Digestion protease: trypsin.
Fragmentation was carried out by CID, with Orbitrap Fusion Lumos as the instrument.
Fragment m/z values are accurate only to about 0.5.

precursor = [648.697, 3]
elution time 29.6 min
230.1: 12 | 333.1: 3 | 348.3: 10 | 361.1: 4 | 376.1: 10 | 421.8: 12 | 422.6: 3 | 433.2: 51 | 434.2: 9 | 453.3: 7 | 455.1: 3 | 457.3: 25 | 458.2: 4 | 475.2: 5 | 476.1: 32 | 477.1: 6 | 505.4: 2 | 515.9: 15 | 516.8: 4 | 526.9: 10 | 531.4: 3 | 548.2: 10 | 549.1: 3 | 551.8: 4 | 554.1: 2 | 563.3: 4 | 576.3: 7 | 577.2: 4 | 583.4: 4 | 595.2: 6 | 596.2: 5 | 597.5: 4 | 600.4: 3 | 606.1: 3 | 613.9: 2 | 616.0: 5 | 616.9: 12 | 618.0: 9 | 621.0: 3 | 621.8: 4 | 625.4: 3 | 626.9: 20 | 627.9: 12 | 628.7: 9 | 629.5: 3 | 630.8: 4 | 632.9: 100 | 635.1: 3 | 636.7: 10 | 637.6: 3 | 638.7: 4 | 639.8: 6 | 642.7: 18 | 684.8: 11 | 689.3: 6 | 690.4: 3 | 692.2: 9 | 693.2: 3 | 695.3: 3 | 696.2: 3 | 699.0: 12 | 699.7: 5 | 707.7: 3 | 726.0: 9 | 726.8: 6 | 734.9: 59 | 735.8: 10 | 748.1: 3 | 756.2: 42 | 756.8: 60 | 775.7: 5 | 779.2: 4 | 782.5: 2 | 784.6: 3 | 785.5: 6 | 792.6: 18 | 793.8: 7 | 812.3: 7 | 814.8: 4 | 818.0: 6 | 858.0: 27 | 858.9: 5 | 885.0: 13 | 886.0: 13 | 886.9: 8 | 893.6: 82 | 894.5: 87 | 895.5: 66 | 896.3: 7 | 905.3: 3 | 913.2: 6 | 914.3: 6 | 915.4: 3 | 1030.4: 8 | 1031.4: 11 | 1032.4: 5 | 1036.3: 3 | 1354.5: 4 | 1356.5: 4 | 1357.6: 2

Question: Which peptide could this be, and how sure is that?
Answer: (+229.16)-MDSESLFK(+229.16)DGK(+229.16)
Reliability: 99%

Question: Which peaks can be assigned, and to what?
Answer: 376.1: y1; 433.2: y2; 548.2: y3; 526.9: y5(2+); 583.4: y6(2+); 626.9: y7(2+); 734.9: y9(2+); 792.6: y10(2+); 361.1: b1; 476.1: b2; 563.3: b3; 692.2: b4; 779.2: b5; 699.0: b8(2+); 756.8: b9(2+); 726.0: y9-18(2+); 333.1: a1; 642.7: p-18(3+); 434.2: y2 iso1; 477.1: b2 iso1; 549.1: y3 iso1; 693.2: b4 iso1